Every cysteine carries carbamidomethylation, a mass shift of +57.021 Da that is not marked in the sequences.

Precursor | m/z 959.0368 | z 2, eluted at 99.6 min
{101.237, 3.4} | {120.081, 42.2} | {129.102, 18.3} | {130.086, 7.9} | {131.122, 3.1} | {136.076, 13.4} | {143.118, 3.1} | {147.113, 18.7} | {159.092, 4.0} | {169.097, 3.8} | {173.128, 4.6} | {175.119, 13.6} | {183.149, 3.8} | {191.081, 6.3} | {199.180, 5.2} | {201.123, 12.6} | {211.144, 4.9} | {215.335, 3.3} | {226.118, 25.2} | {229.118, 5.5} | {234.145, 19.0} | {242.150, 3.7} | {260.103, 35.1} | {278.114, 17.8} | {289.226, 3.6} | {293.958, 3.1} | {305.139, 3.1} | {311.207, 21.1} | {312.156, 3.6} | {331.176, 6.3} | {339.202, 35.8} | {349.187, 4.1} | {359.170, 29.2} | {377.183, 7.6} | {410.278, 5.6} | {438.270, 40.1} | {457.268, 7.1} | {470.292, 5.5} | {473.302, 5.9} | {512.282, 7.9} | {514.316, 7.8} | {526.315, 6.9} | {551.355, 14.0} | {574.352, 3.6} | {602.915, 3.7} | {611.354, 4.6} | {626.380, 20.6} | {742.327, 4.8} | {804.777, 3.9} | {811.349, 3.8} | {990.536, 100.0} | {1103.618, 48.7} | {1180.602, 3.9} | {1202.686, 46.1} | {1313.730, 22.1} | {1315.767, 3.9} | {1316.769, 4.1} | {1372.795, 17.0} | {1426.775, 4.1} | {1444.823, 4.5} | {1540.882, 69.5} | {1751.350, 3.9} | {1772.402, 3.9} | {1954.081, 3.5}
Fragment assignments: 120.081 (imm. F), 169.097 (internal PA), 175.119 (y1), 183.149 (internal IP-CO), 191.081 (b1), 211.144 (internal IP), 226.118 (internal PAG), 242.150 (internal AGI), 260.103 (b2-H2O), 278.114 (b2), 339.202 (internal PAGI), 349.187 (a3), 359.170 (b3-H2O), 377.183 (b3), 438.270 (internal PAGIV), 551.355 (internal PAGIVI), 990.536 (y9), 1103.618 (y10), 1202.686 (y11), 1315.767 (y12), 1316.769 (y12 iso1), 1372.795 (y13), 1540.882 (y15)
Sequences that fit: {"[Carbamyl]-FSVPAGIVIPSFQALTAR": "high"}
PTMs: carbamylation on the N-terminus
Calculated monoisotopic mass: 1916.0520 Da
Mass error: +3.7 ppm
Backbone bonds with an ion: 9 of 17
Protein's organism: Homo sapiens
Observed mass: 1916.059 Da
Order not fixed by the main ion series: P4-A5, P10-A17

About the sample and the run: The sample analysed here came from Homo sapiens. The enzyme used for digestion was trypsin. The data were collected using HCD fragmentation.